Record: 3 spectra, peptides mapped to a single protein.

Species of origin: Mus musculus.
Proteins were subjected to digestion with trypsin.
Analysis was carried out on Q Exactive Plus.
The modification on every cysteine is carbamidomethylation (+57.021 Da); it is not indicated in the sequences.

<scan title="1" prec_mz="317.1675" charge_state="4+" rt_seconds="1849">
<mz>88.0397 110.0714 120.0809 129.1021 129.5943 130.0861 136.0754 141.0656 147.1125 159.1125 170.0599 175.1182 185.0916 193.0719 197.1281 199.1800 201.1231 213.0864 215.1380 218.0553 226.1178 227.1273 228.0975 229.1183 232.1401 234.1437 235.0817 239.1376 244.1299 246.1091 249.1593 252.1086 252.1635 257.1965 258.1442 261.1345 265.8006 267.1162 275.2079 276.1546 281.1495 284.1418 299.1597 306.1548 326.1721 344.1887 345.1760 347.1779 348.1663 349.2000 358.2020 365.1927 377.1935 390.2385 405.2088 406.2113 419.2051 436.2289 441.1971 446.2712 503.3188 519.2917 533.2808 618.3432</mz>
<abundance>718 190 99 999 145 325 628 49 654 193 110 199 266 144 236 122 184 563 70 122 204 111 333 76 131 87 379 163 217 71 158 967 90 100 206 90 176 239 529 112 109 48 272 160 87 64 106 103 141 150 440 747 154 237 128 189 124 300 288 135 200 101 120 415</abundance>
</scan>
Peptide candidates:
1. NHIADPDIDKK (secure, 99%)
Peak annotations: 129.1021 y1-H2O; 252.1086 b2; 365.1927 b3; 88.0397 immonium D; 147.1125 y1; 213.0864 internal DP; 275.2079 y2; 358.2020 y6(2+); 618.3432 y5; 235.0817 b2-NH3; 130.0861 y1-NH3; 436.2289 b4; 441.1971 internal DPDI; 185.0916 internal DP-CO; 390.2385 y3; 244.1299 internal DK; 503.3188 y4; 110.0714 immonium H; 201.1231 internal DI-CO; 239.1376 y6(3+); 349.2000 y6-H2O(2+); 129.5943 y2-NH3(2+); 348.1663 b3-NH3; 419.2051 b4-NH3; 347.1779 b3-H2O; 257.1965 y2-H2O; 252.1635 y4(2+); 326.1721 internal PDI; 229.1183 internal DI

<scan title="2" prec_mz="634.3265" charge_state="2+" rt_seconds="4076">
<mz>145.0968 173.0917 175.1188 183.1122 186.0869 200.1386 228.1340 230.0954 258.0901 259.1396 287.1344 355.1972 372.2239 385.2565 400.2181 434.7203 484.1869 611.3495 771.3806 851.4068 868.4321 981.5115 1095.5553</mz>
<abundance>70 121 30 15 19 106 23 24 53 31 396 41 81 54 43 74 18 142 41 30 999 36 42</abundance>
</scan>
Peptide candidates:
1. TANIPCPEPIR (secure, 99%)
Peak annotations: 868.4321 y7; 287.1344 b3; 611.3495 y5; 173.0917 b2; 200.1386 internal NI-CO; 372.2239 a4; 434.7203 y7(2+); 145.0968 a2; 385.2565 y3; 258.0901 internal PC; 400.2181 b4; 1095.5553 y9; 771.3806 y6; 981.5115 y8; 259.1396 a3; 851.4068 y7-NH3; 175.1188 y1; 230.0954 internal PC-CO; 228.1340 internal NI; 186.0869 internal AN; 484.1869 internal PCPE

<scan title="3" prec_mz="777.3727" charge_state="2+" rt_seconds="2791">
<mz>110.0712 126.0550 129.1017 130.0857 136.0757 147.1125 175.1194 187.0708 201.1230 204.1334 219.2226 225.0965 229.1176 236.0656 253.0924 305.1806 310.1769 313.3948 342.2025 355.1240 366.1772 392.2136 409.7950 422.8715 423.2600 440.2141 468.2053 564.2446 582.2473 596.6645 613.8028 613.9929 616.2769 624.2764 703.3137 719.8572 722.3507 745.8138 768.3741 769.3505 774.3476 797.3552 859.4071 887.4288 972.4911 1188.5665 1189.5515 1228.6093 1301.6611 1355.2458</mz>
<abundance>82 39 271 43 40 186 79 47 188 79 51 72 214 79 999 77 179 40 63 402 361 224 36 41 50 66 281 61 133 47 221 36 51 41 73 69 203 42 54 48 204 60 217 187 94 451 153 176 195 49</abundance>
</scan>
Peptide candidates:
1. DHISEIHGCISTGK (secure, 99%)
Peak annotations: 253.0924 b2; 1188.5665 y11; 366.1772 b3; 129.1017 y1-H2O; 392.2136 y4; 859.4071 y8; 722.3507 y7; 201.1230 internal IS; 147.1125 y1; 582.2473 b5; 972.4911 y9; 110.0712 immonium H; 204.1334 y2; 305.1806 y3; 225.0965 a2; 719.8572 y13(2+); 564.2446 b5-H2O; 616.2769 b11-H2O(2+); 130.0857 y1-NH3

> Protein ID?
Serine/threonine-protein kinase RIO1 (Riok1, Q922Q2).

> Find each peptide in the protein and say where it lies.
DHISEIHGCISTGK (176-189), TANIPCPEPIR (258-268), NHIADPDIDKK (521-531).

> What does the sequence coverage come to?
The peptides include 36 of the 567 residues of the protein (6%).